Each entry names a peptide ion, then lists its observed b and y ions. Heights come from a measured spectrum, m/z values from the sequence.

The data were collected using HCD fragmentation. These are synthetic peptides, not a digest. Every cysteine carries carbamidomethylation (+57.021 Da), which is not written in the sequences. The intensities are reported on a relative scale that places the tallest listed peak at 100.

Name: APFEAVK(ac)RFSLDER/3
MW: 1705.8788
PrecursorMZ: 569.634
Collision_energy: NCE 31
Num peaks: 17
169.10 9 b2+
175.12 5 y1+
304.16 42 y2+
316.17 2 b3+
445.21 3 b4+
461.74 2 y7++
471.26 1 b8++
546.79 4 y8++
596.33 10 y9++
619.30 3 y5+
631.85 30 y10++
696.37 52 y11++
702.37 2 b12++
766.37 3 y6+
769.90 100 y12++
818.43 13 y13++
1088.59 10 b9+

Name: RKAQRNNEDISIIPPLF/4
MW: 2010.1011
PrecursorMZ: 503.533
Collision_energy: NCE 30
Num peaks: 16
166.09 33 y1+
279.17 3 y2+
371.52 6 b9+++
376.22 4 y3+
438.23 7 b11+++
473.28 22 y4+
475.92 6 b12+++
499.27 1 b8++
513.62 3 b13+++
545.97 1 b14+++
556.78 17 b9++
578.32 2 b15+++
613.32 5 b10++
656.84 38 b11++
713.38 100 b12++
769.92 48 b13++

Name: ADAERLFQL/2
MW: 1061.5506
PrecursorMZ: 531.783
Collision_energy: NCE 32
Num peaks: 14
132.10 48 y1+
187.07 32 b2+
258.11 4 b3+
260.16 20 y2+
328.67 2 b6++
402.21 3 b7++
543.25 20 b5+
656.34 28 b6+
676.41 9 y5+
803.40 100 b7+
805.46 16 y6+
876.49 40 y7+
931.46 40 b8+
991.52 11 y8+

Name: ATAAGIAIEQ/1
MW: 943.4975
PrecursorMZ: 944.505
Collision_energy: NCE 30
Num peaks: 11
147.08 24 y1+
173.09 7 b2+
244.13 13 b3+
276.12 38 y2+
315.17 22 b4+
372.19 62 b5+
389.20 7 y3+
460.24 30 y4+
485.27 93 b6+
556.31 100 b7+
669.39 17 b8+